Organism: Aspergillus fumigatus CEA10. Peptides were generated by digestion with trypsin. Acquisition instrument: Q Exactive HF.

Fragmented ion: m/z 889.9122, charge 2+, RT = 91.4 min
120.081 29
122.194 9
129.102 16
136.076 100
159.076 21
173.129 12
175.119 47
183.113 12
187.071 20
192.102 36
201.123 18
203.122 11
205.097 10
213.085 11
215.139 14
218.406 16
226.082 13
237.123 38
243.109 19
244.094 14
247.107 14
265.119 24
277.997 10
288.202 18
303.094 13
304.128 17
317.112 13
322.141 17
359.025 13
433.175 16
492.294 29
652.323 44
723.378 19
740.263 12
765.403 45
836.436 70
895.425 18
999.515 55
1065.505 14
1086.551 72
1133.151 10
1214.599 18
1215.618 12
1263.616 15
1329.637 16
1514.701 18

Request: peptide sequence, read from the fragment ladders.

With m/z 889.9122 and charge 2+, the precursor has a neutral mass of 1777.810 Da.

Reading from the C-terminal end, the y series starts at water plus a proton (19.018):
y1 175.119: +156.101 = R
y2 288.202: +113.083 = L/I
y4 492.294: +204.092 = perhaps F + G (order unknown)
y5 652.323: +160.029 = C(+57.02)
y6 765.403: +113.080 = L/I
y7 836.436: +71.033 = A
y8 999.515: +163.079 = Y
y9 1086.551: +87.036 = S
y10 1214.599: +128.048 = Q
y? 1514.701: +300.102 = a stretch of undetermined residues
The last y ion falls 264.12 short of MH+, which corresponds to perhaps T + Y (order unknown)

The b-ion series, read from the N-terminus, with a start of 1.007 (one proton):
b2 265.119: +264.112 = perhaps T + Y (order unknown)
b3 322.141: +57.022 = G

Between the cleavages of b 322.141 and y 1214.599, by the precursor mass: 243.08 = perhaps D + Q, or E + N, or G + W (order unknown)

Result: <264.112>G<243.08>QSYALC[+57.0215]<204.092>LR, incomplete where a mass is shown. L = Leu or Ile.

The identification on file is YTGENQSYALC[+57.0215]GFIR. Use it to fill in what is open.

YT accounts for the 264.112 gap (calc. 264.111).
EN accounts for the 243.08 gap (calc. 243.086).
GF accounts for the 204.092 gap (calc. 204.090).
Its calculated mass is 1777.809 Da, and the precursor gives 1777.810.

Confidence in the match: 99%
Peak labels:
y1: 175.119
y2: 288.202
y4: 492.294
y5: 652.323
y6: 765.403
y7: 836.436
y8: 999.515
y9: 1086.551
y10: 1214.599
y13: 1514.701
b2: 265.119
b3: 322.141
b2-18: 247.107
b3-18: 304.128
b4-18: 433.175
a2: 237.123
int TG: 159.076
int GE: 187.071
int GF: 205.097
int EN-18: 226.082
int NQ: 243.109
int EN: 244.094
immonium F: 120.081
immonium Y: 136.076